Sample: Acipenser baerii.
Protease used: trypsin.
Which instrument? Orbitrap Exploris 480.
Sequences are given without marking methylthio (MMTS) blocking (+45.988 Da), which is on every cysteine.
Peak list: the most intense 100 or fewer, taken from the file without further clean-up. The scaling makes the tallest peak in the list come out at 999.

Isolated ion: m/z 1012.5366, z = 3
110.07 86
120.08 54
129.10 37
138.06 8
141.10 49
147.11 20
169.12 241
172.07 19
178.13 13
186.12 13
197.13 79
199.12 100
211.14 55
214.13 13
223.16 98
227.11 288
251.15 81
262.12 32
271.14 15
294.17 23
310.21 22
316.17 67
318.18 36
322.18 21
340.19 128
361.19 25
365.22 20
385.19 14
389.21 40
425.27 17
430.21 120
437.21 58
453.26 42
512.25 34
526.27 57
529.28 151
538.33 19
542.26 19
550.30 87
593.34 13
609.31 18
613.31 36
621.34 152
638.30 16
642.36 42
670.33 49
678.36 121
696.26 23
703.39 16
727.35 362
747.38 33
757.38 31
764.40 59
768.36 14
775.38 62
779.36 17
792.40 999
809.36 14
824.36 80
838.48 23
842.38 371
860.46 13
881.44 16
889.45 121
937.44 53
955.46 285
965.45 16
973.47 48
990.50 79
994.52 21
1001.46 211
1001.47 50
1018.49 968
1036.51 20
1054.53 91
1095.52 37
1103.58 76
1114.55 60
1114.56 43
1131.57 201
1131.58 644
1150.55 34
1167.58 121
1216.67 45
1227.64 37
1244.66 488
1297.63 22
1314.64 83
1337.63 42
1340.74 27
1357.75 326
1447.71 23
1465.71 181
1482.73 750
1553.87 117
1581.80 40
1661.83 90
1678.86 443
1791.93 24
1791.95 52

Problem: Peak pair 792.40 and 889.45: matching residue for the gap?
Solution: The residue matching the gap of 97.05 is proline (P), residue mass 97.05.

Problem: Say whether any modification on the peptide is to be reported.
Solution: No, nothing to report.

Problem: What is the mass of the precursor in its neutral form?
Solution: 3034.588 Da, the result of (m/z minus 1.00728) times 3.

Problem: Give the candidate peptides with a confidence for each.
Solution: HIADLAGNPELILPVPAFNVINGGSHAGNK (prob. 99%)

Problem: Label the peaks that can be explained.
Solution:
147.11 y1 +K
318.18 y3 +GN
389.21 y4 +A
526.27 y5 +H
613.31 y6 +S
670.33 y7 +G
727.35 y8 +G
1167.58 y12
1314.64 y13 +F
1482.73 y15 +PA
1581.80 y16 +V
1678.86 y17 +P
1791.95 y18 +L
251.15 b2 +HI
322.18 b3 +A
437.21 b4 +D
550.30 b5 +L
621.34 b6 +A
678.36 b7 +G
792.40 b8 +N
889.45 b9 +P
1018.49 b10 +E
1131.58 b11 +L
1244.66 b12 +I
1357.75 b13 +L
1553.87 b15 +PV
824.36 y9-NH3
937.44 y10-NH3
1036.51 y11-NH3
1150.55 y12-NH3
1297.63 y13-NH3
1465.71 y15-NH3
1661.83 y17-NH3
775.38 b8-NH3
1001.47 b10-NH3
1114.55 b11-NH3
1227.64 b12-NH3
223.16 a2
593.34 a6
764.40 a8
990.50 a10
1103.58 a11
1216.67 a12
172.07 GN internal
197.13 PV internal
211.14 LP internal
262.12 FN internal
310.21 LPV internal
316.17 PAF internal
340.19 PEL internal
361.19 FNV internal
430.21 PAFN internal
529.28 PAFNV internal
642.36 PAFNVI internal
110.07 imm(H)
120.08 imm(F)

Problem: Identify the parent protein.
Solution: phosphopyruvate hydratase (A4ZDY5), residues 133 to 162; the same sequence is also encoded elsewhere (other genes: 1).

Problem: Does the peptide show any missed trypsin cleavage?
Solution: Missed sites: 0.

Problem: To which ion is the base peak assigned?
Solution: At m/z 792.40: b8, corresponding to the first 8 residues (HIADLAGN), charge 1+.